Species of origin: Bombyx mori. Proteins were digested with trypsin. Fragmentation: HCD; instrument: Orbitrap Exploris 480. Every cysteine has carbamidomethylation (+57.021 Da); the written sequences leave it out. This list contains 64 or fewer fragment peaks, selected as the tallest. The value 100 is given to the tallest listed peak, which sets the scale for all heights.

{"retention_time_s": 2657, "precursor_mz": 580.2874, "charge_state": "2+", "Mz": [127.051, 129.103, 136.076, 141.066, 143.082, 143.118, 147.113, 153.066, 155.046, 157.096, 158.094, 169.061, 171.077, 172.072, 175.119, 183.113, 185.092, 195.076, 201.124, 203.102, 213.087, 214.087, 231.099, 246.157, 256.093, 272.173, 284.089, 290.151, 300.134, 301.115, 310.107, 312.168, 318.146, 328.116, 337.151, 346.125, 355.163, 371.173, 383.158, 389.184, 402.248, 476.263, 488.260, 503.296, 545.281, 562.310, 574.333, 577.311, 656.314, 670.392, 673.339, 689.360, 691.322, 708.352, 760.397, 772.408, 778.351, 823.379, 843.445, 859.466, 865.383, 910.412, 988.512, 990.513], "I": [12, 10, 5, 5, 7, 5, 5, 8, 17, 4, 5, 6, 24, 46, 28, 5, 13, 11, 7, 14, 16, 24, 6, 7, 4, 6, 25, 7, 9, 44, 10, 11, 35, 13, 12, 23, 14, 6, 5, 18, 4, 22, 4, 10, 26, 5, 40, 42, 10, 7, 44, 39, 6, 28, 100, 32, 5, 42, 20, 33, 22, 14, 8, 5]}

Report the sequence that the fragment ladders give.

Taking the precursor at m/z 580.2874 with its charge of 2+, we get a neutral mass of 1158.560 Da.

Here is the y series, read from the C-terminus and starting from water plus a proton (19.018):
y1 175.119: +156.101 = R
y3 402.248: +227.129 = maybe A + R, or L/I + N, or Q + V; order not shown
y4 503.296: +101.048 = T
y5 574.333: +71.037 = A
y6 689.360: +115.027 = D
y7 760.397: +71.037 = A
y8 859.466: +99.069 = V
y9 988.512: +129.046 = E
Spacing between the final y ion and MH+: 171.06 = maybe G + N; order not shown

b ions in order from the N-terminus, measured from a proton (1.007):
b2 172.072: +171.065 = maybe G + N; order not shown
b3 301.115: +129.043 = E

Partial sequence: <171.065>EVADAT<227.129>R.

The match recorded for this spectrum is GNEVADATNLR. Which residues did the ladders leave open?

The gap of 171.065 is GN, calculated 171.064.
The gap of 227.129 is NL, calculated 227.127.
Total: 1158.563 Da calculated, 1158.560 Da from the precursor.

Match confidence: high, 99%
Labelled peaks: 175.119 y1, 402.248 y3, 503.296 y4, 574.333 y5, 689.360 y6, 760.397 y7, 859.466 y8, 988.512 y9, 172.072 b2, 301.115 b3, 158.094 y1-NH3, 155.046 b2-NH3, 284.089 b3-NH3, 383.158 b4-NH3